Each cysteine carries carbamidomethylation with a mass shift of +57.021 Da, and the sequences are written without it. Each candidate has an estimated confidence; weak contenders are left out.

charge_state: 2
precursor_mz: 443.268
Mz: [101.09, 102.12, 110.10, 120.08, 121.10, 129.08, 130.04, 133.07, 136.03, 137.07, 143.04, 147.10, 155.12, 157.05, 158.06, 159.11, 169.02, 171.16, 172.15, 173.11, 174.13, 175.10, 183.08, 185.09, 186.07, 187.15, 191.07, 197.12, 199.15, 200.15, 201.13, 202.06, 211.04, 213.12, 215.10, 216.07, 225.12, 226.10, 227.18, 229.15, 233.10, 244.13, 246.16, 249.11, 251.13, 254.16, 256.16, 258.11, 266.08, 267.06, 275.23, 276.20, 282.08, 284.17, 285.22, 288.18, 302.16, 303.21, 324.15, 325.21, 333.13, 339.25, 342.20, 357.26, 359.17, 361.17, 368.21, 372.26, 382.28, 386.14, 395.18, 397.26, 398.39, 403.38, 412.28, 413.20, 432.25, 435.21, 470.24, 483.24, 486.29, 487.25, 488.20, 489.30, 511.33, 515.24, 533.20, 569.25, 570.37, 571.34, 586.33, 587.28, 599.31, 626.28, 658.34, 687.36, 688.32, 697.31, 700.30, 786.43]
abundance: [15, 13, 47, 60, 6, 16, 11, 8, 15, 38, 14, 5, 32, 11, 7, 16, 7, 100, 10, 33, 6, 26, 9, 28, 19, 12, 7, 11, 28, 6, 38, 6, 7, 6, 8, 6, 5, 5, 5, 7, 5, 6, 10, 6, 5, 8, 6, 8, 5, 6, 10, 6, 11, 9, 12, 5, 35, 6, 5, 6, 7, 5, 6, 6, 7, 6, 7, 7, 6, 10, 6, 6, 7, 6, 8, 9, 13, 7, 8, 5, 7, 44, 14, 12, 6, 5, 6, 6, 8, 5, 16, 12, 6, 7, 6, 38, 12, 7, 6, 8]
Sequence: VVTVGQFK[Label:13C(6)15N(2)] [0.99]
Intensity explained: 38%
Bond coverage: 6 of 7
Organism: Homo sapiens
Order not shown by the fragments: G5-Q6
Fragment assignments:
immonium F 120.08
y1-H2O 137.07
y1 155.12
a2 171.16
b2 199.15
b3-H2O 282.08
y2-H2O 284.17
y2 302.16
y3-H2O 412.28
y3-NH3 413.20
y4-NH3 470.24
y4 487.25
y4 isotope 488.20
y5 586.33
y6 687.36
y6 isotope 688.32
y7 786.43

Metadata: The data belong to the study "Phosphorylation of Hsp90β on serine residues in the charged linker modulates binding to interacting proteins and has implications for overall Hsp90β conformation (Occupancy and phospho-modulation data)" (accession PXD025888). The specimen is from Homo sapiens. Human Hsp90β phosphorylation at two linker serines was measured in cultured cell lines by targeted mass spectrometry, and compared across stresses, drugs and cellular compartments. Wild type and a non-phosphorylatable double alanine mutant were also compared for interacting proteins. Spectra from Orbitrap Fusion. Fragment m/z values are accurate only to about 0.5.